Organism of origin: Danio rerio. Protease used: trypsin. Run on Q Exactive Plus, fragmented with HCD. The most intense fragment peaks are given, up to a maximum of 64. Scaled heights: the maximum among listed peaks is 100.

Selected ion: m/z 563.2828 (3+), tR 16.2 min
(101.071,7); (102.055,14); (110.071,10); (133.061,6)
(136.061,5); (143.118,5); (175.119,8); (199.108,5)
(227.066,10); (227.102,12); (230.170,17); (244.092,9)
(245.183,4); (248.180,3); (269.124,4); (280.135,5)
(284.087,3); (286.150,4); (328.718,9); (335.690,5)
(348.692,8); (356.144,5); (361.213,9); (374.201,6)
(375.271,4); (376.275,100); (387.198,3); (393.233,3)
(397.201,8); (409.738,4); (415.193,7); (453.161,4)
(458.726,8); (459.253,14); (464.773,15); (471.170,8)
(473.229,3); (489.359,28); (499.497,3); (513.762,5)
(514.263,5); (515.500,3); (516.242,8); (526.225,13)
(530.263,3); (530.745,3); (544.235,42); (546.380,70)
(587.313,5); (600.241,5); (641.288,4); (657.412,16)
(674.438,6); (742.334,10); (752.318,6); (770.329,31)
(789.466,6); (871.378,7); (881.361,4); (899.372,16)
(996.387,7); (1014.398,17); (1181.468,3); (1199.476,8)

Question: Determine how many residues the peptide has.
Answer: Peptide length = 12 residues.

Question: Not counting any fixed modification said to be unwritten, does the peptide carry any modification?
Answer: Yes, record a TMT 6/10/11-plex tag on K12.

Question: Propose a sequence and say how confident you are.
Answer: EREEPEEDQGLK[+229.1629] [0.99]

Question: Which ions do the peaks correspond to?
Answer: 101.071 = imm(Q), 102.055 = a1, 199.108 = int EP-CO, 227.102 = int EP, 230.170 = cleaved tag, 244.092 = int DQ, 245.183 = y2^2, 269.124 = b2-NH3, 286.150 = b2, 356.144 = int EEP, 376.275 = y1, 387.198 = a3, 415.193 = b3, 471.170 = int PEED, 489.359 = y2, 516.242 = a4, 526.225 = b4-H2O, 544.235 = b4, 546.380 = y3, 600.241 = b10^2, 641.288 = b5, 657.412 = y4-NH3, 674.438 = y4, 742.334 = a6, 752.318 = b6-H2O, 770.329 = b6, 789.466 = y5, 871.378 = a7, 881.361 = b7-H2O, 899.372 = b7, 996.387 = b8-H2O, 1014.398 = b8, 1181.468 = b10-H2O, 1199.476 = b10

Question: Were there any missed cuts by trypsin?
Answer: Total missed: 1 (after R2).

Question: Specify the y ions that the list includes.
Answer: y1, y2, y3, y4 and y5.

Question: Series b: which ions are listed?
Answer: b2, b3, b4, b5, b6, b7, b8 and b10.